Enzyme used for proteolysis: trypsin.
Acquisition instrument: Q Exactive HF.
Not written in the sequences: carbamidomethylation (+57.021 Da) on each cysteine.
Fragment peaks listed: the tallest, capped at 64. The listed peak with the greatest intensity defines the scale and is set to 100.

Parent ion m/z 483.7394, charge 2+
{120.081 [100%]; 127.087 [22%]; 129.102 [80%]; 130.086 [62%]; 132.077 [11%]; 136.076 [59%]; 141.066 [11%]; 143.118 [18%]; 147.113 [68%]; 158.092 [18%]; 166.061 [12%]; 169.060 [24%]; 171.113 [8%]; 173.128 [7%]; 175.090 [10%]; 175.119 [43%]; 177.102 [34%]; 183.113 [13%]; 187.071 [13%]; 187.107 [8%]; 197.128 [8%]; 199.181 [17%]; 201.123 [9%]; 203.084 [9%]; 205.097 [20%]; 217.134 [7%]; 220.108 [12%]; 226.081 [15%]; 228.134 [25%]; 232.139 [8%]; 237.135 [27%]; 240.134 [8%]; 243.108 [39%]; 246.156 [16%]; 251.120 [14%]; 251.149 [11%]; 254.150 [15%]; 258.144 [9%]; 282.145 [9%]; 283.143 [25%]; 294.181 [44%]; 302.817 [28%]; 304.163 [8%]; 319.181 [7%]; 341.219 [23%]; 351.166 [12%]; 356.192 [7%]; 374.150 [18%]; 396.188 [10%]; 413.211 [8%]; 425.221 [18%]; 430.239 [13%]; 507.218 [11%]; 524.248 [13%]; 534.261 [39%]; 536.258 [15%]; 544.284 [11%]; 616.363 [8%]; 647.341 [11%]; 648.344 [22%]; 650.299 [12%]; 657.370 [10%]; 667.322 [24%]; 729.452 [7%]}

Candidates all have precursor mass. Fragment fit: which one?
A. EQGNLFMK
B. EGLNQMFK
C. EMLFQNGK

Answer: B, EGLNQMFK.

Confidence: confident, 99%
Peak identities:
120.08  imm. F
129.10  y1-18
130.09  y1-17
147.11  y1
169.06  b2-18
187.07  b2
282.15  b3-18
294.18  y2
356.19  LNQ internal
374.15  NQM internal
396.19  b4-18
413.21  GLNQ internal
425.22  y3
524.25  b5-18
536.26  y4-17
650.30  y5-17
667.32  y5